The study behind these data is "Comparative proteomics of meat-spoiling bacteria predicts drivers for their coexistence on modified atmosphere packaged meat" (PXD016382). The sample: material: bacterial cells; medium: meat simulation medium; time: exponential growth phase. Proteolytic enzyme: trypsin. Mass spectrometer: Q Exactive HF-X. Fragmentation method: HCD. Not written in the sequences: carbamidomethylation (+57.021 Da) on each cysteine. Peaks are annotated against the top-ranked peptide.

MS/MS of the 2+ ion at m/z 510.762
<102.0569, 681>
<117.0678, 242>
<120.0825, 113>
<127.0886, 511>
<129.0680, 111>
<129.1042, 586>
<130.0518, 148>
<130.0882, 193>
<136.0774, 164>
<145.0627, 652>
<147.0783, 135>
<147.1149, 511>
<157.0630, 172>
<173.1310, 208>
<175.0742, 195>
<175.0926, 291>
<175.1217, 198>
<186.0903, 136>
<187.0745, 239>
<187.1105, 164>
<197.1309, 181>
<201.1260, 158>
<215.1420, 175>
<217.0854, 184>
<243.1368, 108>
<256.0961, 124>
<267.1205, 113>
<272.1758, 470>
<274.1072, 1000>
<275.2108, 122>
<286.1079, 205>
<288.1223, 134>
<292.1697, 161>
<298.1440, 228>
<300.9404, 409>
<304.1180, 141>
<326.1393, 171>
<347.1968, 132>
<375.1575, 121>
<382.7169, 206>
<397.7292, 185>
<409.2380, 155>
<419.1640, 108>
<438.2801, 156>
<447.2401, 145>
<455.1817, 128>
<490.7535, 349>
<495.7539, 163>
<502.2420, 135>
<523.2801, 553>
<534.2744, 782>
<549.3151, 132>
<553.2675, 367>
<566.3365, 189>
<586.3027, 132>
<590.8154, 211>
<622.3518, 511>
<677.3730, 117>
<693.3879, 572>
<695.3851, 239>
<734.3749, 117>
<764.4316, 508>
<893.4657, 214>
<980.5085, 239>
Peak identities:
102.0569,immonium E
129.1042,y1-H2O
130.0882,y1-NH3
136.0774,immonium Y
147.1149,y1
275.2108,y2
298.1440,a3
326.1393,b3
397.7292,y6++
438.2801,y3
455.1817,b4
502.2420,precursor-NH3++
549.3151,y4-NH3
566.3365,y4
677.3730,y5-H2O
695.3851,y5
Rank 1: [Gln->pyro-Glu]-QDVEQYKK
Confidence: 0.90
Calculated monoisotopic mass: 1019.4924 Da
Explained intensity: 24%
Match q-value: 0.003
From protein: Helicase SNF2 (CKN69_09400, A0A7Z8CYR9)
Location: 729-736
Protein's organism: Carnobacterium divergens